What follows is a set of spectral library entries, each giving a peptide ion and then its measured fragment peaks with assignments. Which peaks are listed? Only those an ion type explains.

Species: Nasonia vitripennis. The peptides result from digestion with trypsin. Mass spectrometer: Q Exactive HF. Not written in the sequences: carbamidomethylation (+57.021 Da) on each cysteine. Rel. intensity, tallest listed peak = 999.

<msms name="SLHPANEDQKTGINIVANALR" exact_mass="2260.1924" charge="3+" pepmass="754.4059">
<mz>173.1284 175.1186 183.1125 200.1394 201.1234 228.1345 235.1188 320.1711 338.1811 473.2833 506.2741 527.2061 544.3208 643.3875 687.7009 688.0305 690.9012 699.4142 744.8689 745.3646 748.7284 756.4762 864.3809 870.5201 878.4704 913.9908 953.5136 954.0073 962.5156 983.6028 992.4390 1040.6190 1120.5415 1141.6713 1397.8314</mz>
<intensity>117 168 59 88 92 72 83 384 815 67 35 125 251 406 139 194 68 85 73 74 63 173 141 389 101 111 93 147 999 70 138 334 63 329 63</intensity>
<label>"a2" "y1" "b2-H2O" "internal-IN-CO" "b2" "internal-IN" "internal-HP" "b3-H2O" "b3" "y4" "b5" "internal-PANED" "y5" "y6" "y19^3" "y19^3 isotope" "y13-NH3^2" "y13^2" "b14-NH3^2" "b14-NH3^2 isotope" "precursor-NH3^3" "y7" "b8" "y8" "y16^2" "y17^2" "y18-H2O^2" "y18-NH3^2" "y18^2" "y9" "b9" "y10" "b10" "y11" "y13"</label>
</msms>
Reliability: almost certain

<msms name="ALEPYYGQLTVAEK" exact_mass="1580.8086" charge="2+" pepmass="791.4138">
<mz>129.1020 130.0857 136.0753 147.1124 157.1331 185.1280 199.1074 201.0862 209.0916 215.1388 227.1019 233.1277 243.1335 258.1434 261.1230 276.1544 314.1714 347.1917 424.1850 446.2600 547.3087 609.2668 634.8281 660.3926 722.3489 737.3507 771.4175 788.4543 845.4719 1008.5349 1171.5990 1268.6500 1397.6853</mz>
<intensity>422 119 553 216 870 999 30 29 56 77 66 618 64 91 480 83 112 230 118 152 224 74 865 161 84 28 30 120 833 817 281 844 71</intensity>
<label>"y1-H2O" "y1-NH3" "imm(Y)" "y1" "a2" "b2" "internal-EP-CO" "internal-AE" "internal-EP-H2O" "internal-LT" "internal-EP" "internal-PY-CO" "internal-LE" "y2-H2O" "internal-PY" "y2" "b3" "y3" "internal-PYY" "y4" "y5" "internal-PYYGQ" "y11^2" "y6" "internal-PYYGQL" "b6" "y7-NH3" "y7" "y8" "y9" "y10" "y11" "y12"</label>
</msms>
Reliability: almost certain